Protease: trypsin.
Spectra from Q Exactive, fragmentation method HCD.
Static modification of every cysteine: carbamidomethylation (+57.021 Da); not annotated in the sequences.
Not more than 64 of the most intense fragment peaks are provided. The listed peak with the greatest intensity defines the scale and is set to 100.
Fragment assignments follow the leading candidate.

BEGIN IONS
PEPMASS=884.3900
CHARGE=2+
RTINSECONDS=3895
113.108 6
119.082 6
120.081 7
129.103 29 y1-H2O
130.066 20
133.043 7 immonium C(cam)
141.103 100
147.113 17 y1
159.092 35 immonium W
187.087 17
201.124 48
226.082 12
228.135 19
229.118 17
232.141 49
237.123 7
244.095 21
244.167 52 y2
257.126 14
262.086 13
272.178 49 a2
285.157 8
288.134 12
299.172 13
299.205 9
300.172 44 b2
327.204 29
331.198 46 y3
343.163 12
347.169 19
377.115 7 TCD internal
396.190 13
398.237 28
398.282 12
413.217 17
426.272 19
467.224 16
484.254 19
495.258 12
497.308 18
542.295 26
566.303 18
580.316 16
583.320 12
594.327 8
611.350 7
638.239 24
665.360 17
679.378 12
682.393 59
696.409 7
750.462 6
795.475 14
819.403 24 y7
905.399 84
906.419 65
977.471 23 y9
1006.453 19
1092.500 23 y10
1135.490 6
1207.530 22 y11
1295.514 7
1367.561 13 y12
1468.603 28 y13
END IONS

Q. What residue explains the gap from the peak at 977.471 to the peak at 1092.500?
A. A difference of 115.029 is observed; it matches aspartate (D), residue mass 115.027.

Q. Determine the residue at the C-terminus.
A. Lysine, symbol K.

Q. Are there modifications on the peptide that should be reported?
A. The answer is no.

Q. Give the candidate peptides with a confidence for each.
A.
* IWTCDDASSNTWSPK (99%)

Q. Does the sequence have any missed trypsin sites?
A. Zero.

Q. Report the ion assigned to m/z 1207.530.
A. Ion y11 is the peak at m/z 1207.530: the last 11 residues (DDASSNTWSPK), charge 1+.